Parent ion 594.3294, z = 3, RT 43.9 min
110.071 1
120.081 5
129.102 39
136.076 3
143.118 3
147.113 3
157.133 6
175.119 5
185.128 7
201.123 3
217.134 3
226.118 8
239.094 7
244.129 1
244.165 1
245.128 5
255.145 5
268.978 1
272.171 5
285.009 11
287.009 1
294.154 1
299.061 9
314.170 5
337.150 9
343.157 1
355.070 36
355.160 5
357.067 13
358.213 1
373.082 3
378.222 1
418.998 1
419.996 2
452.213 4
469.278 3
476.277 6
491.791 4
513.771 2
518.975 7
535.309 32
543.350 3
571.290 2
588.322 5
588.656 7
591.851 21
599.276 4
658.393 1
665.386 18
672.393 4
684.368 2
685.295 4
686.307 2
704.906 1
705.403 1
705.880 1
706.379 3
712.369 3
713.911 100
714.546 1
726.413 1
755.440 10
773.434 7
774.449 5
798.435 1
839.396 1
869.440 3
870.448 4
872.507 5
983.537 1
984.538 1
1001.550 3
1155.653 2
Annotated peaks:
120.081  imm(F)
175.119  y1
201.123  int(LS)
217.134  int(PF-CO)
244.129  int(DK)
245.128  int(PF)
255.145  y2-NH3
272.171  y2
337.150  b3-H2O
355.160  b3
358.213  int(PFL)
378.222  y7 2+
452.213  b4
476.277  y13 3+
491.791  y9 2+
513.771  b9 2+
518.975  y14 3+
535.309  y10 2+
571.290  a5
588.322  p-H2O 3+
588.656  p-NH3 3+
591.851  y11 2+
599.276  b5
658.393  y6
665.386  y12 2+
684.368  a6
704.906  y13-H2O 2+
705.403  y13-NH3 2+
705.880  b13 2+
712.369  b6
713.911  y13 2+
755.440  y7
Peptide: (-17.03)-QDKPFLSARPSTVVPR (99%)
Elemental formula: C80H129N23O23; Theoretical neutral mass: 1779.9632 Da; Mass error: +1.8 ppm

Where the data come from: This one is from Homo sapiens. Method used for fragmentation: HCD.